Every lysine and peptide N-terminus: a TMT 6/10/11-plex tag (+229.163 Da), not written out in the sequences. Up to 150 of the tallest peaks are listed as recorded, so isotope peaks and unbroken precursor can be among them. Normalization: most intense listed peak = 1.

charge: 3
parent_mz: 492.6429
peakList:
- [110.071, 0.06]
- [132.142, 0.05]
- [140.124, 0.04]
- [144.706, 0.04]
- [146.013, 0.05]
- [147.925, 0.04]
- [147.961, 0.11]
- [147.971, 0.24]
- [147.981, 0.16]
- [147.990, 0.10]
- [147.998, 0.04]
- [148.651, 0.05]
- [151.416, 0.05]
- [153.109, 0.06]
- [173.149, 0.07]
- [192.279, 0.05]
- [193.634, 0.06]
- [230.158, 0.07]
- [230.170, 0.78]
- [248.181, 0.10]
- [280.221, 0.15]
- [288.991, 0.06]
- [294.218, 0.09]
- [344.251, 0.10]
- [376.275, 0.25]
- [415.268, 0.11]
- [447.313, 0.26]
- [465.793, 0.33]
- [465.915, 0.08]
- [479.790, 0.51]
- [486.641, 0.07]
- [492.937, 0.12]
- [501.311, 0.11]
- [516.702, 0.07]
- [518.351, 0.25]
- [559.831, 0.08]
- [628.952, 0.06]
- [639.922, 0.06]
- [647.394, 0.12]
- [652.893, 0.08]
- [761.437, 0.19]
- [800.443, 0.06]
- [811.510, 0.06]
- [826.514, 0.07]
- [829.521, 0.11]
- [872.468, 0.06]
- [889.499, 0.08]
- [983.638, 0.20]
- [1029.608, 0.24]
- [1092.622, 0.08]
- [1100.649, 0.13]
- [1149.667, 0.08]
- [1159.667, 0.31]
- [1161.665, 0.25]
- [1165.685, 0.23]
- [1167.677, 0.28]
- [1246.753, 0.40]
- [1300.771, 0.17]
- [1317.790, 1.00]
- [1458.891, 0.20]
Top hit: KQNEAAK, 99%
Formula: C56[13C]12H117N14[15N]3O18
Theoretical neutral mass: 1474.9076 Da
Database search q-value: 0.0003
Order not shown by the fragments: none
Explained peaks: y(1) at 376.275, y(2) at 447.313, y(3) at 518.351, y(4) at 647.394, y(5) at 761.437, y(6) at 889.499, b(1)++ at 294.218, b(3)++ at 415.268, b(4)++ at 479.790, b(5) at 1029.608, b(6) at 1100.649, y(6)-NH3 at 872.468, parent-H2O+++ at 486.641, whole tag at 230.170

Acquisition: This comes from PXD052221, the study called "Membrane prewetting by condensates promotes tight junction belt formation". The sample under study is from Canis lupus familiaris. The sample: strain: MDCK-II. Enzyme used for proteolysis: trypsin. Spectrometer: Orbitrap Fusion Lumos.